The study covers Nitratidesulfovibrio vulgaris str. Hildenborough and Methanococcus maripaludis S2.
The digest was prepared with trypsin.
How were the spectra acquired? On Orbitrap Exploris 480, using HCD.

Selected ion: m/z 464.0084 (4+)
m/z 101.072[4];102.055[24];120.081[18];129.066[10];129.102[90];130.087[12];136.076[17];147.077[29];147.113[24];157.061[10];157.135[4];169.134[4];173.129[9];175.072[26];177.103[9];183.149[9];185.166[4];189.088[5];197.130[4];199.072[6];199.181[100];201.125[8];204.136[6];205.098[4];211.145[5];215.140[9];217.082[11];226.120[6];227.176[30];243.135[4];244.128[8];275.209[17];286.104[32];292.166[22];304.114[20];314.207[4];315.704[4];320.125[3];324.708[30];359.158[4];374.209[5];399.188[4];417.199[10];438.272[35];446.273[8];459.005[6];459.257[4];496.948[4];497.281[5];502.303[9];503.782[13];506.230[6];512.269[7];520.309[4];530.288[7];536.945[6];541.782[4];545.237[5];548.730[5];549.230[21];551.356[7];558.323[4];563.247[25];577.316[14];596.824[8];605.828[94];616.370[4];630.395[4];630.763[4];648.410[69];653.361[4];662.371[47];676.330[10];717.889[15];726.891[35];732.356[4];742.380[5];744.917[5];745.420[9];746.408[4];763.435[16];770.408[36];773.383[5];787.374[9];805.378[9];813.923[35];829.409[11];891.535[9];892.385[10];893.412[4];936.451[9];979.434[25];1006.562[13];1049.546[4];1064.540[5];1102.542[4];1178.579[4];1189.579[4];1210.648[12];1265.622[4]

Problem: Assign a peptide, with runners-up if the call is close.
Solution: IISSEIGFDKDPIYKK, almost certain, 99%

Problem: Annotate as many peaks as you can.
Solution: 199.181 a2; 605.828 y10++; 129.102 y1-H2O; 648.410 y5; 662.371 y11++; 770.408 y13++; 726.891 y12++; 438.272 y3; 813.923 y14++; 286.104 internal SSE-H2O; 324.708 y5++; 227.176 b2; 147.077 internal SS-CO; 175.072 internal SS; 147.113 y1; 102.055 imm(E); 292.166 internal YK; 304.114 internal SSE; 120.081 imm(F); 275.209 y2; 136.076 imm(Y); 763.435 y6; 717.889 y12-H2O++; 577.316 y9++; 503.782 y8++; 1006.562 y8; 1210.648 y10; 130.087 y1-NH3; 217.082 internal SE; 157.061 internal SS-H2O; 417.199 internal ISSE; 502.303 internal PIYK; 891.535 y7; 177.103 internal GF-CO; 215.140 internal EI-CO; 183.149 internal PI-CO; 745.420 y6-H2O; 173.129 internal IS-CO; 201.125 internal IS; 596.824 y10-H2O++; 446.273 y7++; 244.128 internal DK; 530.288 b5; 551.356 y4; 512.269 b5-H2O; 199.072 internal SE-H2O; 374.209 internal PIY; 211.145 internal PI; 189.088 internal SE-CO; 243.135 internal EI; 359.158 internal DKD; 205.098 internal GF; 653.361 y11-H2O++; 314.207 b3; 746.408 y6-NH3; 320.125 internal GFD

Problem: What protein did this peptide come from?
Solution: UDP-glucose 4-epimerase related (MMP1090, Q6LYA1, Methanococcus maripaludis), residues 257 to 272.